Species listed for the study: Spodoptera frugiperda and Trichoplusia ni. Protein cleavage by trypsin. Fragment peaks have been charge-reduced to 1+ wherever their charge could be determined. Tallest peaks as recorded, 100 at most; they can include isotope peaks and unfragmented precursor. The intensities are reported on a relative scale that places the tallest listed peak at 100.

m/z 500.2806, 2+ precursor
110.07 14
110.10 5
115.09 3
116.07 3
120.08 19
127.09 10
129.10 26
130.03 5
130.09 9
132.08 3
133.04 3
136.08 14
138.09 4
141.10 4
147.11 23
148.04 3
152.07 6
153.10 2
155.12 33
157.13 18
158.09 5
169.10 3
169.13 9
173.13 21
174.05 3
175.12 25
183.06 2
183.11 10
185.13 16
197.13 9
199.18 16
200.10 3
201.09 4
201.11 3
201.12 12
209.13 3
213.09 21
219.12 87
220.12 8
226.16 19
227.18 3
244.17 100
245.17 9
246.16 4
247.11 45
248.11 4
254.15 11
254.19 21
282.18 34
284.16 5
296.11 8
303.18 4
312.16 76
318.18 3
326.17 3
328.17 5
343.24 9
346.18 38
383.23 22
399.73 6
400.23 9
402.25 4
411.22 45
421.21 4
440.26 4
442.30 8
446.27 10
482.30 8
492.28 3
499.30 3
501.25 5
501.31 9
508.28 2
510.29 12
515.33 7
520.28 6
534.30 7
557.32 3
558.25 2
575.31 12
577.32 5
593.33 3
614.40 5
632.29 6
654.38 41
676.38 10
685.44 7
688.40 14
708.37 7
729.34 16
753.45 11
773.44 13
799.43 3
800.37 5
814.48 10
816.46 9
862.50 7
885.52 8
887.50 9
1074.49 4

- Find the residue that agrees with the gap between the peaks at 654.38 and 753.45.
  Peak-to-peak difference 99.07; matches valine (V), residue mass 99.07.

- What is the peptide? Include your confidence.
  {"M[Oxidation]VVPDVVPK": "near certain"}

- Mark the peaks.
  147.11 -> y(1) | 244.17 -> y(2) | 343.24 -> y(3) | 442.30 -> y(4) | 654.38 -> y(6) | 753.45 -> y(7) | 247.11 -> b(2) | 346.18 -> b(3) | 558.25 -> b(5) | 129.10 -> y(1)-H2O | 130.09 -> y(1)-NH3 | 226.16 -> y(2)-H2O | 183.11 -> b(2)-CH4SO | 282.18 -> b(3)-CH4SO | 328.17 -> b(3)-H2O | 593.33 -> b(6)-CH4SO | 219.12 -> a(2) | 318.18 -> a(3) | 312.16 -> VPD internal | 411.22 -> VVPD internal | 508.28 -> PDVVP internal | 220.12 -> a(2) isotope | 245.17 -> y(2) isotope | 248.11 -> b(2) isotope

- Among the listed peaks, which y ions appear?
  y1, y2, y3, y4, y6 and y7.

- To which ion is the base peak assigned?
  The peak at m/z 244.17 is assigned to y(2), which represents the last 2 residues (PK), charge 1+.

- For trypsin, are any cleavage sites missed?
  Missed sites: 0.

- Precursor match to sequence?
  m/z (calc) = 500.2808; error = -0.4 ppm.